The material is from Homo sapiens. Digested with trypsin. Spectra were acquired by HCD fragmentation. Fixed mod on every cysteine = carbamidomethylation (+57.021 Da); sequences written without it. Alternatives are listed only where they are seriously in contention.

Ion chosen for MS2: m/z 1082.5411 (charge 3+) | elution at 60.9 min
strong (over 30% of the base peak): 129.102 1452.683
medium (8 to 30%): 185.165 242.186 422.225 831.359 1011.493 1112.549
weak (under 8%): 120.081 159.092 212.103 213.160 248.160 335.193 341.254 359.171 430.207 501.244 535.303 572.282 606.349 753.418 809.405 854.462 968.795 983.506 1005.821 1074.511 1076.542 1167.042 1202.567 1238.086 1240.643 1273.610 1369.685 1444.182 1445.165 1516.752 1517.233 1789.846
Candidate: VLKPNFAAAWEEVGDTFEKEETFALSSTK picked at isotope +1
Probability correct: 0.90
Modified residues: none
Elemental formula: C148H222N34O48
Calculated mass: 3243.5976 Da
Matched intensity: 89%
Protein match: Coatomer subunit gamma-2 (COPG2, Q9UBF2)
Order taken from the database: V1-L2, P4-F6, W10-V13, G14-D15, A24-L25, T28-K29
Peaks accounted for:
imm(F) 120.081
y1-H2O 129.102
a2 185.165
internal PN 212.103
b2 213.160
internal LK 242.186
y2 248.160
y3 335.193
b3 341.254
internal PNF 359.171
y4 422.225
internal PNFA 430.207
internal PNFAA 501.244
internal PNFAAA 572.282
y6 606.349
y7 753.418
y14++ 809.405
y8 854.462
y26+++ 968.795
y9 983.506
y27+++ 1011.493
precursor-NH3+++ 1076.542
y10 1112.549
y20++ 1167.042
y21++ 1202.567
y22++ 1238.086
y11 1240.643
y23++ 1273.610
y12 1369.685
y26-NH3++ 1444.182
y26++ 1452.683
y13 1516.752
y16 1789.846